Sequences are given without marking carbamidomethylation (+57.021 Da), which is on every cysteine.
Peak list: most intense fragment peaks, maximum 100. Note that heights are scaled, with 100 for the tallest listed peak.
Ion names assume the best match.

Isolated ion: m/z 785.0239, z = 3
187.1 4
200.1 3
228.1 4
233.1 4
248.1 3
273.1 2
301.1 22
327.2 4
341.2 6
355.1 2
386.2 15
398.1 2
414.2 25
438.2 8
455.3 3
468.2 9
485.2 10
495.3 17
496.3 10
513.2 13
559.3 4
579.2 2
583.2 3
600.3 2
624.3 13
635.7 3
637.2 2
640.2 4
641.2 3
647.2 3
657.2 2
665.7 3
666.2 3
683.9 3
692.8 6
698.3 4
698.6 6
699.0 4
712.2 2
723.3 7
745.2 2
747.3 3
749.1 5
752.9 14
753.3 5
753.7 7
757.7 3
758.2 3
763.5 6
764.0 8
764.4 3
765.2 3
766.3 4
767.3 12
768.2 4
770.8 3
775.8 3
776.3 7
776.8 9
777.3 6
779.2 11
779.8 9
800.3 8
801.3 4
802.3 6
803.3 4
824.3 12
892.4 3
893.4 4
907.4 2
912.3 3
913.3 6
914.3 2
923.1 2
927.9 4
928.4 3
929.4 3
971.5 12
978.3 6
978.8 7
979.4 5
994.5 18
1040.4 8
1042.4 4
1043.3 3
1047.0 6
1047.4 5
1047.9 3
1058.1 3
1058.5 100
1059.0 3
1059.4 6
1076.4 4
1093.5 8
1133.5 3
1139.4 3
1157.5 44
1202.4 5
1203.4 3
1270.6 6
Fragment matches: p-H2O 3+ (779.2) | y6 (800.3) | y7 (913.3) | y9 (1202.4) | a2 (233.1) | y8 (1042.4) | y5 (640.2) | y6 isotope (801.3) | y9 isotope (1203.4) | y4 (583.2) | y8 isotope (1043.3) | b3 (398.1) | y7 isotope (914.3)
Likeliest peptide: M[Oxidation]IHTGEKPLQCEICGFTCR [fairly high, 90%]
Modifications: oxidation on M1 | Chemical formula: C97H157N29O31S4 | Precursor mass error: +0.7 ppm | Explained intensity: 8% | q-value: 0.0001 | Order not fixed by the main ion series: M1-H3, T4-Q10, F16-R19

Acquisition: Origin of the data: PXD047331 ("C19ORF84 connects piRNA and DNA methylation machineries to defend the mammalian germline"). This one is from Mus musculus. The digestion used trypsin. For these measurements the instrument was Orbitrap Fusion Lumos and fragmentation was done by HCD. Low-resolution MS/MS; allow 0.5 m/z on fragment masses.